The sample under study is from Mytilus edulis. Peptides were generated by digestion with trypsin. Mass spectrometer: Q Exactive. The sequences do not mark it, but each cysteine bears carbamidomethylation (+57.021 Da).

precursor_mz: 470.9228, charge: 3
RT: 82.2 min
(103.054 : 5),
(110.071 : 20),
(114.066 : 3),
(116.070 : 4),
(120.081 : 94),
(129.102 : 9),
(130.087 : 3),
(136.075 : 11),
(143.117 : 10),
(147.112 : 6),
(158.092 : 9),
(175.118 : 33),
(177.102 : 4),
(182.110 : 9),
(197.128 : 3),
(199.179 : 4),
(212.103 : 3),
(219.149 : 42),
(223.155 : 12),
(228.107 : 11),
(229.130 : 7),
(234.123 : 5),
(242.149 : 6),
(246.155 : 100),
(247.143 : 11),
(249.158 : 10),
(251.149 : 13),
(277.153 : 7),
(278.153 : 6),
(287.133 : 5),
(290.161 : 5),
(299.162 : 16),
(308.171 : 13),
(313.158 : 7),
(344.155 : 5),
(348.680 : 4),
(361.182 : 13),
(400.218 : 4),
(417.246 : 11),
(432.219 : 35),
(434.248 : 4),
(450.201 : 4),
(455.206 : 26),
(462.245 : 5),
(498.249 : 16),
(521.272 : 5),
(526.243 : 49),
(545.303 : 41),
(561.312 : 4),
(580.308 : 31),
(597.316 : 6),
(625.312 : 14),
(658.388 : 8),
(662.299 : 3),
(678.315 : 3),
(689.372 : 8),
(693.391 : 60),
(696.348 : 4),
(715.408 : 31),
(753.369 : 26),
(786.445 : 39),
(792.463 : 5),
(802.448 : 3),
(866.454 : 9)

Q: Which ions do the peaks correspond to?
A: [(110.07, "immonium H"), (158.09, "y1-NH3"), (175.12, "y1"), (223.16, "a2"), (228.11, "b4++"), (229.13, "y2-NH3"), (242.15, "internal AVA"), (246.16, "y2"), (251.15, "b2"), (290.16, "b3-H2O"), (308.17, "b3"), (313.16, "b6++"), (344.16, "y3-NH3"), (348.68, "b7++"), (361.18, "y3"), (432.22, "y4"), (455.21, "b4"), (462.25, "b5-CH4SO"), (498.25, "a5"), (526.24, "b5"), (545.30, "y5"), (561.31, "b6-CH4SO"), (597.32, "a6"), (625.31, "b6"), (658.39, "y6"), (689.37, "b8-CH4SO"), (696.35, "b7"), (715.41, "y7"), (753.37, "b8"), (786.45, "y8"), (866.45, "b9")]

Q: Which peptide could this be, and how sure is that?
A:
  HIGM(ox)AVAGLLADAR, 99%
Probably co-isolated: FVIYIER (2+, m/z 470.27): b2 247.14, y3 417.25, y4 580.31, y5 693.39, y6 792.46